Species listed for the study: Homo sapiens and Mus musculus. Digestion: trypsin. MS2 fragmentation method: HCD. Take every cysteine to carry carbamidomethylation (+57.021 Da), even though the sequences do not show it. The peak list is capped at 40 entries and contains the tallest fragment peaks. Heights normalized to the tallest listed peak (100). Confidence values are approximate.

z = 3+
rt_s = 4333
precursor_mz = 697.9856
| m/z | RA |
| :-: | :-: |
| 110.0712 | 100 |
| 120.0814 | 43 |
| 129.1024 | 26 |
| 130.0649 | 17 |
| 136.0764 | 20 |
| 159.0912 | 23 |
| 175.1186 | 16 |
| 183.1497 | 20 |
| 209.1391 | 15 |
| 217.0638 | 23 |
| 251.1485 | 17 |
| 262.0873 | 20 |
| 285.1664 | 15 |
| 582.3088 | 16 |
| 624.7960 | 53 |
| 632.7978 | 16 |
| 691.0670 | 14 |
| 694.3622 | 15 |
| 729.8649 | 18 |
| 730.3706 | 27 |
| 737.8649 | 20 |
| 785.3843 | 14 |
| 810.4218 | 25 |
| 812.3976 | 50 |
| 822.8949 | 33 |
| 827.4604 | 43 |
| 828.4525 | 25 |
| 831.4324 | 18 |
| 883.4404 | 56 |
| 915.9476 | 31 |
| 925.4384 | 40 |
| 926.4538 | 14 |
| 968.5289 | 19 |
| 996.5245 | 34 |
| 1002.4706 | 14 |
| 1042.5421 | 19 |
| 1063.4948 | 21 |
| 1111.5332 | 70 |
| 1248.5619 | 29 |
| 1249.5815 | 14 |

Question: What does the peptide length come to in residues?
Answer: Residues: 16.

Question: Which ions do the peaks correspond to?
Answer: y1 = 175.1186, y4 = 582.3088, y6 = 810.4218, y7 = 925.4384, y8 = 1111.5332, y9 = 1248.5619, y9^2 = 624.7960, y11^2 = 729.8649, y13^2 = 822.8949, y14^2 = 915.9476, b2 = 262.0873, y12-H2O^2 = 785.3843, int(IH) = 251.1485, immonium H = 110.0712, immonium Y = 136.0764, immonium W = 159.0912, y11^2+i = 730.3706

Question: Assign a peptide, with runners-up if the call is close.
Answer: M[+15.9949]NWGEPIHWDLDMYIR
Match probability: 0.99

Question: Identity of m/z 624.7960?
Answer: m/z 624.7960 represents y9^2, namely the last 9 residues (HWDLDMYIR), charge 2+.

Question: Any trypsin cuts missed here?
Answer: None present.

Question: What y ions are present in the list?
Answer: y1, y4, y6, y7, y8, y9, y11, y13 and y14.

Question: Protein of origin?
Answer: NADH dehydrogenase [ubiquinone] 1 beta subcomplex subunit 8, mitochondrial (Ndufb8, Q9D6J5, Mus musculus), residues 99 to 114 (shared; other genes: 1).